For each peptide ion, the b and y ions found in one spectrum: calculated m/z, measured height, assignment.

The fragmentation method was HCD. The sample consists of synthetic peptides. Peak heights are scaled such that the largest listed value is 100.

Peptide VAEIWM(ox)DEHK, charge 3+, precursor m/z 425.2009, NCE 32
147.113 = 19% y1; 171.113 = 48% b2; 284.172 = 57% y2; 300.155 = 14% b3; 338.142 = 2% y5(2+);
413.214 = 21% y3; 431.182 = 42% y6(2+); 487.724 = 22% y7(2+); 528.241 = 50% y4; 552.245 = 4% y8(2+);
587.763 = 6% y9(2+); 675.277 = 73% y5; 861.356 = 100% y6; 974.440 = 26% y7

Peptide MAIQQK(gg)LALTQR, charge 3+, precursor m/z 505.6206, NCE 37
175.119 = 20% y1; 203.085 = 31% b2; 303.178 = 9% y2; 316.169 = 9% b3; 404.225 = 39% y3;
444.228 = 5% b4; 472.288 = 3% y7(2+); 517.309 = 54% y4; 572.286 = 5% b5; 588.346 = 100% y5;
600.346 = 1% y9(2+); 701.430 = 55% y6; 814.424 = 2% b6; 943.568 = 15% y7; 1071.627 = 13% y8;
1199.686 = 3% y9

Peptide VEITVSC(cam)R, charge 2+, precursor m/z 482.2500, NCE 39
175.119 = 100% y1; 229.118 = 57% b2; 335.150 = 9% y2; 422.182 = 34% y3; 521.250 = 36% y4;
622.298 = 73% y5; 735.382 = 47% y6; 864.424 = 15% y7

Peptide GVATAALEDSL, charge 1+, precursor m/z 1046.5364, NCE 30
132.102 = 7% y1; 157.097 = 18% b2; 219.134 = 22% y2; 228.134 = 31% b3; 329.182 = 31% b4;
334.161 = 10% y3; 400.219 = 45% b5; 463.203 = 16% y4; 471.256 = 100% b6; 576.288 = 13% y5;
584.340 = 46% b7; 647.325 = 12% y6; 713.383 = 15% b8

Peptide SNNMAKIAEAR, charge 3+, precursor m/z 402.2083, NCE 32
175.119 = 38% y1; 202.082 = 33% b2; 223.622 = 1% y4(2+); 246.156 = 78% y2; 280.164 = 2% y5(2+);
316.125 = 7% b3; 344.211 = 12% y6(2+); 375.199 = 35% y3; 379.730 = 10% y7(2+); 445.250 = 7% y8(2+);
446.236 = 100% y4; 447.166 = 2% b4; 502.271 = 8% y9(2+); 518.203 = 2% b5; 559.320 = 91% y5;
687.415 = 31% y6; 758.452 = 31% y7; 889.492 = 4% y8

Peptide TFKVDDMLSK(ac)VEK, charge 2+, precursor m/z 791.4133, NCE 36
147.113 = 34% y1; 249.123 = 30% b2; 276.155 = 21% y2; 375.224 = 41% y3; 377.218 = 17% b3;
419.194 = 3% b7(2+); 476.287 = 58% b4; 545.329 = 47% y4; 591.314 = 13% b5; 632.361 = 80% y5;
667.355 = 36% y11(2+); 706.341 = 5% b6; 745.445 = 40% y6; 837.381 = 6% b7; 876.486 = 38% y7;
950.465 = 4% b8; 991.513 = 37% y8; 1106.540 = 100% y9; 1205.608 = 84% y10; 1333.703 = 28% y11

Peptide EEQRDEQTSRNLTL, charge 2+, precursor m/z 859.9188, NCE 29
233.150 = 8% y2; 543.252 = 6% b4; 616.378 = 2% y5; 630.284 = 13% b10(2+); 658.279 = 21% b5;
666.847 = 3% y11(2+); 687.306 = 7% b11(2+); 703.410 = 4% y6; 730.876 = 100% y12(2+); 743.848 = 6% b12(2+);
787.322 = 12% b6; 794.372 = 20% b13(2+); 795.398 = 35% y13(2+); 804.457 = 6% y7; 915.380 = 4% b7;
932.516 = 15% y8; 1016.428 = 4% b8; 1061.559 = 20% y9; 1103.460 = 2% b9; 1176.585 = 8% y10

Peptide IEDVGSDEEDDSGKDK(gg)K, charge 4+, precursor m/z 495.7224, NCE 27
147.113 = 10% y1; 243.134 = 14% b2; 345.201 = 3% y5(2+); 358.161 = 30% b3; 388.717 = 20% y6(2+);
389.251 = 15% y2; 422.193 = 2% y10(3+); 446.230 = 17% y7(2+); 457.229 = 21% b4; 503.744 = 66% y8(2+);
514.251 = 17% b5; 568.265 = 100% y9(2+); 601.283 = 9% b6; 632.786 = 58% y10(2+); 689.394 = 5% y5;
690.300 = 37% y11(2+); 716.310 = 16% b7; 733.816 = 10% y12(2+); 762.326 = 15% y13(2+); 776.426 = 7% y6;
845.352 = 4% b8; 891.453 = 4% y7

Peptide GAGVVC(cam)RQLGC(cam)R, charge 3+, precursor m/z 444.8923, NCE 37
129.066 = 34% b2; 175.119 = 21% y1; 186.087 = 17% b3; 285.156 = 3% b4; 335.150 = 3% y2;
392.171 = 23% y3; 395.211 = 7% y6(2+); 475.226 = 37% y7(2+); 505.255 = 17% y4; 524.761 = 100% y8(2+);
544.255 = 4% b6; 574.295 = 16% y9(2+); 602.806 = 93% y10(2+); 633.314 = 17% y5; 700.356 = 3% b7;
1048.514 = 4% y8

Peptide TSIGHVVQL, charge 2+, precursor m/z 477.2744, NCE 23
132.102 = 44% y1; 189.087 = 43% b2; 260.160 = 33% y2; 298.164 = 4% b6(2+); 302.171 = 2% b3;
347.698 = 11% b7(2+); 359.229 = 4% y3; 383.235 = 7% y7(2+); 411.727 = 74% b8(2+); 426.751 = 2% y8(2+);
496.251 = 7% b5; 595.320 = 28% b6; 652.378 = 23% y6; 694.388 = 100% b7; 765.462 = 41% y7;
822.447 = 79% b8; 852.494 = 9% y8

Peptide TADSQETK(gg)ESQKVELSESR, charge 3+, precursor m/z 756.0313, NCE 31
173.092 = 46% b2; 262.151 = 18% y2; 288.119 = 28% b3; 474.261 = 12% y8(2+); 478.226 = 11% y4;
581.807 = 23% y10(2+); 591.310 = 21% y5; 646.328 = 15% y11(2+); 720.352 = 53% y6; 767.397 = 28% y12(2+);
817.921 = 69% y13(2+); 819.421 = 41% y7; 882.442 = 79% y14(2+); 938.450 = 15% b16(2+); 946.471 = 31% y15(2+);
989.987 = 67% y16(2+); 1047.501 = 100% y17(2+); 1083.019 = 11% y18(2+); 1162.606 = 13% y10

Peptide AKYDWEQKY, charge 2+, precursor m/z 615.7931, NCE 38
182.081 = 22% y1; 200.139 = 100% b2; 310.176 = 92% y2; 363.203 = 43% b3; 438.235 = 27% y3;
461.209 = 3% b7(2+); 478.230 = 33% b4; 567.277 = 15% y4; 580.275 = 6% y8(2+); 664.309 = 14% b5;
753.357 = 29% y5; 793.352 = 12% b6; 868.384 = 28% y6; 921.410 = 6% b7; 1031.447 = 30% y7;
1049.505 = 2% b8; 1159.542 = 1% y8

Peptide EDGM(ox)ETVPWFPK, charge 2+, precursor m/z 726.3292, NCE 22
244.166 = 27% y2; 391.234 = 9% y3; 449.134 = 4% b4; 575.784 = 2% y9(2+); 577.313 = 2% y4;
578.176 = 3% b5; 604.294 = 5% y10(2+); 674.366 = 100% y5; 679.224 = 3% b6; 773.434 = 13% y6;
778.292 = 13% b7; 874.482 = 16% y7; 1003.525 = 15% y8; 1061.424 = 2% b9; 1207.582 = 3% y10;
1208.493 = 7% b10